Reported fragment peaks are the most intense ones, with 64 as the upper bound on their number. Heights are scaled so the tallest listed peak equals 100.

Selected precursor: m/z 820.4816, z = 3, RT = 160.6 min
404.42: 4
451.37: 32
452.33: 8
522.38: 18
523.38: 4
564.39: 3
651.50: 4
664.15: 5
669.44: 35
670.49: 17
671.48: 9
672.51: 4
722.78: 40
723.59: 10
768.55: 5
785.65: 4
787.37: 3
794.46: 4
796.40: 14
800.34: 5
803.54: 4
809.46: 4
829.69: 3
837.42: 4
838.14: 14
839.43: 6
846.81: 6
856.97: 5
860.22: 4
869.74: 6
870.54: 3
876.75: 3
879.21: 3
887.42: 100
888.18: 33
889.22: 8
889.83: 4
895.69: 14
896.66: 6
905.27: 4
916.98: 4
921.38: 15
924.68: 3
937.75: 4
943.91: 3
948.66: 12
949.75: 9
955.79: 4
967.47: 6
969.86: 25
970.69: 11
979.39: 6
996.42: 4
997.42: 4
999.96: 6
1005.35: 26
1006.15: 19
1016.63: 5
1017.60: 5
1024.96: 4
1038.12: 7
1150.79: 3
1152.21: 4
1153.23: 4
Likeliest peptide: [+304.2071]-VWITNGGLANIFTVFAK[+304.2071]
Probability: 0.90
Monoisotopic mass: 2458.4233 Da | Intensity explained: 51% | Cleavages seen: 8 of 16 | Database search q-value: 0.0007 | Source protein: Complex I assembly factor ACAD9, mitochondrial (ACAD9, Q9H845) | Location: 212-228 | Taxon: Homo sapiens | Precursor neutral mass: 2458.423 Da | Order not fixed by the main ion series: W2-I3, T4-I11
Peak labels: 451.37 = y1 +K[+304.2071] | 522.38 = y2 +A | 669.44 = y3 +F | 768.55 = y4 +V | 1016.63 = y6 +FT | 879.21 = y14++ | 404.42 = b1 +[+304.2071]-V | 722.78 = b11++ | 796.40 = b12++ +F | 969.86 = b15++ +TVF | 1005.35 = b16++ +A | 887.42 = b14-H2O++ | 452.33 = y1 13C | 523.38 = y2 13C | 670.49 = y3 13C

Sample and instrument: Sample species: Homo sapiens. Conditions of this sample: strain: HEK293T; material: cultured cells; extract: AHA-labelled newly synthesized proteins, streptavidin enrichment. Peptides were generated by digestion with trypsin. Instrument: Orbitrap Fusion Lumos (fragmentation by CID). Fragments were measured at unit resolution, so match them within 0.5 m/z.